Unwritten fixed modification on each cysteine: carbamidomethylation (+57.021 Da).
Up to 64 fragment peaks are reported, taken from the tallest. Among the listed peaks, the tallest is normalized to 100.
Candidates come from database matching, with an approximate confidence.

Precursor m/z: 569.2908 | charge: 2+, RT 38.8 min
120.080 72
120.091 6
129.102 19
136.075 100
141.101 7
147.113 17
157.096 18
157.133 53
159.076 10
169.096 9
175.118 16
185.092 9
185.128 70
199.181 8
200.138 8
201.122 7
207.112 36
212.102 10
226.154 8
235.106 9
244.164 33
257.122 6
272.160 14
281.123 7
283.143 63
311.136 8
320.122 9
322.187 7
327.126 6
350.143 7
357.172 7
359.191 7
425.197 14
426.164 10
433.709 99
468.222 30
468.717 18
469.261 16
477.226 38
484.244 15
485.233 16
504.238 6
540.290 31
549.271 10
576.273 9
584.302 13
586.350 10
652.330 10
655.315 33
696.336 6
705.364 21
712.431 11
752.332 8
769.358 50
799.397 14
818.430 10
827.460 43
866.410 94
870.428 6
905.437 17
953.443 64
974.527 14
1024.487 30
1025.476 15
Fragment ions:
120.080,Imm-F
157.096,int. SP-CO
157.133,a2
159.076,int. AS
175.118,y1
185.092,int. SP
185.128,b2
212.102,int. PN
244.164,a3
272.160,b3
322.187,y2
327.126,int. PND
425.197,y7-NH3++
433.709,y7++
468.222,y8-H2O++
468.717,y8-NH3++
477.226,y8++
540.290,y4
655.315,y5
752.332,y6-NH3
769.358,y6
866.410,y7
953.443,y8
1024.487,y9
Leading candidate: LASPNDAFFR
Est. probability: 0.90
Alternative assignments: none found
Modified residues: none; Theoretical neutral mass: 1136.5615 Da; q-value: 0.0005; Neutral mass: 1136.567 Da

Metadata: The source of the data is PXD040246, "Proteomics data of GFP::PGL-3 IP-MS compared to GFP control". Sample from Caenorhabditis elegans. Experimental condition: material: embryos; treatment: heat stress (26 °C); extract: GFP-Trap immunoprecipitation. The digesting enzyme was trypsin. The spectra come from Orbitrap Exploris 480, and fragmentation was by HCD.